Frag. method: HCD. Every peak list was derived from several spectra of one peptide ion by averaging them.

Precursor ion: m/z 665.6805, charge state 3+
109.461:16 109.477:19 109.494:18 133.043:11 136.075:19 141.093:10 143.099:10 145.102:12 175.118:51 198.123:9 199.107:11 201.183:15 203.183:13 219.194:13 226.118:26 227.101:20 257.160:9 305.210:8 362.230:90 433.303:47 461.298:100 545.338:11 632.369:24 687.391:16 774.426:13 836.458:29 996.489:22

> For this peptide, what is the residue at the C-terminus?
Arginine [R].

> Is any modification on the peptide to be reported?
Affirmative: an iTRAQ 8-plex tag on the N-terminus and carbamidomethylation on C8.

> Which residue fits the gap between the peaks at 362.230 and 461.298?
gap=99.068; residue=valine (V); residue mass=99.068

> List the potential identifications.
[iTRAQ8plex]-GVPESPQC[Carbamidomethyl]GFSSLAVR
Confidence in the match: confident

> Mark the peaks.
imm(C(cam))	133.04
y1	175.12
PQ-CO internal	198.12
PE-CO internal	199.11
PQ internal	226.12
PE internal	227.10
y2-NH3	257.16
intact tag	305.21
b1	362.23
a2	433.30
b2	461.30
y5	545.34
y6	632.37
b4	687.39
b5	774.43
y8	836.46
y9	996.49